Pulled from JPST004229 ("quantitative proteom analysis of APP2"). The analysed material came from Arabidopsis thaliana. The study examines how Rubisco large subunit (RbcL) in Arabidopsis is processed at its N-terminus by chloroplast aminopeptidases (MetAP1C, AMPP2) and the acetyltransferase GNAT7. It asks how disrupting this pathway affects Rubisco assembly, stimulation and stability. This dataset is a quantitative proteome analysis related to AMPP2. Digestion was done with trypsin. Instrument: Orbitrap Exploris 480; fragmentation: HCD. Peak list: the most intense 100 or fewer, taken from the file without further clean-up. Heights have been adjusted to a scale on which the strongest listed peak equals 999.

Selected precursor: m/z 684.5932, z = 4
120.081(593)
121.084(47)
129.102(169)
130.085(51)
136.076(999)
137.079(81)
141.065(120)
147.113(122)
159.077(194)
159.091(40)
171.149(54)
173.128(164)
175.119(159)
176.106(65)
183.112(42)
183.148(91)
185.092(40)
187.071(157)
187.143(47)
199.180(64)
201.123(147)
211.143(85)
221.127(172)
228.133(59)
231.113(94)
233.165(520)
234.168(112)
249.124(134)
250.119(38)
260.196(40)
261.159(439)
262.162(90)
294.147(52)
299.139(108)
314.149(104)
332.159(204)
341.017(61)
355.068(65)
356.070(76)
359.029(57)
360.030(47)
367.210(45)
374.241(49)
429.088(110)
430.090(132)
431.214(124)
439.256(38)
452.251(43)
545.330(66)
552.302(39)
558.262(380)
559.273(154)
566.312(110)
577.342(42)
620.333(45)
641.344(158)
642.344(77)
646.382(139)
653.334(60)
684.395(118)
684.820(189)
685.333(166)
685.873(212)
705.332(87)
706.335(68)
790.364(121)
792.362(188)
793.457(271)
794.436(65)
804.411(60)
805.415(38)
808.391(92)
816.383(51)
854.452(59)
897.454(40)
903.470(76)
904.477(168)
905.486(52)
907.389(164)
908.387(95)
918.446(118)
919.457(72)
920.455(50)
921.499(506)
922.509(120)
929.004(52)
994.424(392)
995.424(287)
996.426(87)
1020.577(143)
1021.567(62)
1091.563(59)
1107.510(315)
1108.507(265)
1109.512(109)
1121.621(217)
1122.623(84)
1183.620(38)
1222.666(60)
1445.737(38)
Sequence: GEYYSNRPPTPLLDTINYPIHM[Oxidation]K
Reliability: highly likely, 90%
Lower-ranked matches: none
Mods: oxidation on M22; Calculated mass: 2734.3425 Da; Share of listed intensity explained: 20%; Bond coverage: 7 of 22; Source protein: 1-deoxy-D-xylulose-5-phosphate synthase, chloroplastic (DXS, Q38854); Residues: 65-87; Precursor neutral mass: 2734.344 Da
Ions assigned: 129.102: y1-H2O; 130.085: y1-NH3; 136.076: Y immonium; 137.079: Y immonium isotope; 147.113: y1; 159.077: a2; 187.071: b2; 294.147: y2; 367.210: y3-CH4SO; 431.214: y3; 577.342: y5-CH4SO; 641.344: y5; 642.344: y5 isotope; 804.411: y6; 805.415: y6 isotope; 854.452: y7-CH4SO; 918.446: y7; 919.457: y7 isotope; 920.455: y7 2nd isotope
Another precursor seems to contribute: FTTVQFTGEVLK (2+, m/z 685.37): 249.124: b2; 260.196: y2; 545.330: y5; 921.499: y8; 1121.621: y10; 1222.666: y11